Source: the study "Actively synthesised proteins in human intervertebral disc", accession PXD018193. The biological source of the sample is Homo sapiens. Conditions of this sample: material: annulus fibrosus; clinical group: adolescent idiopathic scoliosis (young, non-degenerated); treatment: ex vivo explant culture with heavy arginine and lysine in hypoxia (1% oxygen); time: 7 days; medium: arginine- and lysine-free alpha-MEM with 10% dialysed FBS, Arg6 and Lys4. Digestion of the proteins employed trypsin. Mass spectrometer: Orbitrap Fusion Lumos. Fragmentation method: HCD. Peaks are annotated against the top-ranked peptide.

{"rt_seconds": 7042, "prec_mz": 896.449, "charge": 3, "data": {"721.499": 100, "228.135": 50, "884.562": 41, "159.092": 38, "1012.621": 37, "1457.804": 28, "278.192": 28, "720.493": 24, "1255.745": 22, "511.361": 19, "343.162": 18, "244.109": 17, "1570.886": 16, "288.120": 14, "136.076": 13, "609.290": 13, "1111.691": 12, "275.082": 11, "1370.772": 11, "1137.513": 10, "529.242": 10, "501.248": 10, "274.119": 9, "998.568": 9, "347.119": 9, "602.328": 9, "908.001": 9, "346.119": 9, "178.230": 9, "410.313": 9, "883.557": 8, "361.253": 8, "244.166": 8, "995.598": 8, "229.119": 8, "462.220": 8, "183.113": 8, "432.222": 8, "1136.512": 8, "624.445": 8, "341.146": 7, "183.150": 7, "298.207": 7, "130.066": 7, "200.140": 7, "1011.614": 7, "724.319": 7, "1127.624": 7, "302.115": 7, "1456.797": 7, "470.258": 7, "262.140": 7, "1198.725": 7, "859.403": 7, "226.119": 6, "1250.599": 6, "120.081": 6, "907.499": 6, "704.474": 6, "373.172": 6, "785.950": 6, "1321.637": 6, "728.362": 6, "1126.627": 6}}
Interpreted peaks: 721.499 y6, 228.135 b3, 884.562 y7, 159.092 W immonium, 1012.621 y8, 1457.804 y13, 278.192 y2, 1255.745 y11, 511.361 y4, 343.162 b4, 244.109 GW internal, 1570.886 y14, 136.076 Y immonium, 1111.691 y9, 275.082 C(cam)N internal, 1370.772 y12, 529.242 b5, 501.248 a5, 274.119 DW-CO internal, 347.119 WC(cam) internal, 908.001 y16++ isotope, 346.119 C(cam)NA internal, 410.313 y3, 361.253 y6++, 995.598 y8-NH3, 229.119 LD internal, 624.445 y5, 200.140 a3, 302.115 DW internal, 1198.725 y10, 907.499 y16++, 704.474 y6-NH3, 373.172 LSDG internal, 785.950 y14++
Possible identities:
  GGLDWC(cam)NAGWLSDGSVQYPITK(+4)PR(+6) (secure)
Modified residues: carbamidomethylation on C6, a SILAC label on K22 and a heavy SILAC label on R24
Elemental formula: C113[13C]6H173[2H]4N33O36S
Intensity explained: 71%
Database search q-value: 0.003
Residues whose order the peaks leave open: G1-L3, C6-A8, G9-W10, P23-R24